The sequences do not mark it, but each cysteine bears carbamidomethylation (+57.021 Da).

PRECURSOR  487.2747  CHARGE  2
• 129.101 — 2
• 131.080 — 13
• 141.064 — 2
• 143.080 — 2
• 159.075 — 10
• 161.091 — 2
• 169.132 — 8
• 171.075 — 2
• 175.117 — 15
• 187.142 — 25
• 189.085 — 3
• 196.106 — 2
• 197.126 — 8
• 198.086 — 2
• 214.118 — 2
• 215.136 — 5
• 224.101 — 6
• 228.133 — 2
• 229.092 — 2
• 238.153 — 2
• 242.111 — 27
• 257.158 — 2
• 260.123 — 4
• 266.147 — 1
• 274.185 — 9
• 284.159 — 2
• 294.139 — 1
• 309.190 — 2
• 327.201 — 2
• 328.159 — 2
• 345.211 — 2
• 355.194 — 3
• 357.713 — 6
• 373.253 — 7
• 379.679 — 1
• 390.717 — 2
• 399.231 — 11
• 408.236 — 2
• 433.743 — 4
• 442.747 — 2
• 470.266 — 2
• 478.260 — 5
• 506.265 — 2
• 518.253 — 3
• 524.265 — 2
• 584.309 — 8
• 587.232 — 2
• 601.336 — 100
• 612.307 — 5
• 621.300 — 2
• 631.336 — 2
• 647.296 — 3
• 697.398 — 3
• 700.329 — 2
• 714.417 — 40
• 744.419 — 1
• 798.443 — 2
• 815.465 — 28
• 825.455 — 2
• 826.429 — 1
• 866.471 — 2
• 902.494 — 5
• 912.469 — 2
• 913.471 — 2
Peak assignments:
- a2, 131.080
- b2-H2O, 141.064
- b2, 159.075
- int. ST-CO, 161.091
- int. ST-H2O, 171.075
- y1, 175.117
- int. TI-CO, 187.142
- int. ST, 189.085
- int. TI-H2O, 197.126
- int. NV, 214.118
- int. TI, 215.136
- int. IN, 228.133
- int. NN, 229.092
- b3-H2O, 242.111
- y2-NH3, 257.158
- b3, 260.123
- y2, 274.185
- int. NNV, 328.159
- b4-H2O, 355.194
- y6²⁺, 357.713
- y3, 373.253
- y7-H2O²⁺, 399.231
- y7²⁺, 408.236
- y8-H2O²⁺, 442.747
- y4-NH3, 470.266
- precursor-H2O²⁺, 478.260
- y5-NH3, 584.309
- y5, 601.336
- y6-NH3, 697.398
- y6, 714.417
- y7-NH3, 798.443
- y7, 815.465
- y8, 902.494
Peptide call: ASTINNVVR [99%]
Modifications: none; Formula: C40H72N14O14; Mass error: -0.4 ppm; Explained intensity: 83%; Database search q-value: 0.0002

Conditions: The enzyme used for digestion was trypsin. MS2 spectra: HCD, acquired on Orbitrap Exploris 480.